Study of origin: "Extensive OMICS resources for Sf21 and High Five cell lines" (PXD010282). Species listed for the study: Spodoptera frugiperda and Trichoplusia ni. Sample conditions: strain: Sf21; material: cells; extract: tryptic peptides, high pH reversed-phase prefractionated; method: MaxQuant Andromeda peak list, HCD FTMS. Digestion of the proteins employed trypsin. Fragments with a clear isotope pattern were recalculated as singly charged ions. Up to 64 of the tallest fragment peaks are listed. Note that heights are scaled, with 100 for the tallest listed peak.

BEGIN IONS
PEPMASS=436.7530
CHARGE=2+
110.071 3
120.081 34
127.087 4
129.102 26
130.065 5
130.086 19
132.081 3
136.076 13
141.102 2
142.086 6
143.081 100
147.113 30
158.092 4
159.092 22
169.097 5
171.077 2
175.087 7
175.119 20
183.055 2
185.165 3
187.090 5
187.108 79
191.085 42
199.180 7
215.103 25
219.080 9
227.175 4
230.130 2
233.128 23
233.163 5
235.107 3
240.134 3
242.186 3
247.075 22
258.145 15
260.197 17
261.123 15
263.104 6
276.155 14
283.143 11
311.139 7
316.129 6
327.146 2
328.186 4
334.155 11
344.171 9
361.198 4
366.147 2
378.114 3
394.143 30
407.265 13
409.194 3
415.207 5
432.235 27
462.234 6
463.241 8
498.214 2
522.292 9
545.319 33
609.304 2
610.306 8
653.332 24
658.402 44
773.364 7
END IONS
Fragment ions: {"175.12": "y1", "361.20": "y2", "432.24": "y3", "545.32": "y4", "658.40": "y5", "215.10": "b2", "328.19": "b3", "158.09": "y1-NH3", "344.17": "y2-NH3", "415.21": "y3-NH3", "187.11": "a2", "159.09": "immonium W"}
Best candidate: DVLLAWR
Certainty: 95%
Close rivals: none close
Share of listed intensity explained: 31%; Cleavages seen: 5 of 6; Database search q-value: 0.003